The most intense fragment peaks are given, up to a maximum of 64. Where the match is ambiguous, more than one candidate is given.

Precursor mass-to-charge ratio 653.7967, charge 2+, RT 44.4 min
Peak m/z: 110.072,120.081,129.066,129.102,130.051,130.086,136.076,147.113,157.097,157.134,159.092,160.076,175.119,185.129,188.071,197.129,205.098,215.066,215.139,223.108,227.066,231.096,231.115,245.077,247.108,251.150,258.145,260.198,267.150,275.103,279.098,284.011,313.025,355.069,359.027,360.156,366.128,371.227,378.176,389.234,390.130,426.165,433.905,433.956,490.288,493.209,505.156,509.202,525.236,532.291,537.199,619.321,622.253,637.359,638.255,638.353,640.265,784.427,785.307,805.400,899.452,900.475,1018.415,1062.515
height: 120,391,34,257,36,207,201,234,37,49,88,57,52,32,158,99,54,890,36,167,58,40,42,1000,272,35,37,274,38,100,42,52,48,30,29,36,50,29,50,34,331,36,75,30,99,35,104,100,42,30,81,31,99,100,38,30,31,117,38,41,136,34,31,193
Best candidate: [Acetyl]-DSYDFFTEIK - 99%
Formula: C61H83N11O21
Error: +1.8 ppm
Share of listed intensity explained: 54%
Bonds covered: 7 of 9
Protein's organism: Homo sapiens
Observed mass: 1305.579 Da
Peak annotations: {"245.077": "b2", "120.081": "immonium F", "390.130": "b3-H2O", "260.198": "y2", "129.102": "y1-H2O", "147.113": "y1", "130.086": "y1-NH3", "136.076": "immonium Y", "1062.515": "y8", "899.452": "y7", "784.427": "y6", "505.156": "b4-H2O", "637.359": "y5", "490.288": "y4", "227.066": "b2-H2O", "366.128": "int SYD", "525.236": "int FFTE", "279.098": "int YD", "231.096": "int TE", "130.051": "a1", "426.165": "int YDF", "371.227": "y3-H2O"}

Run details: The sample material stems from Homo sapiens. Digestion: trypsin. Method used for fragmentation: HCD.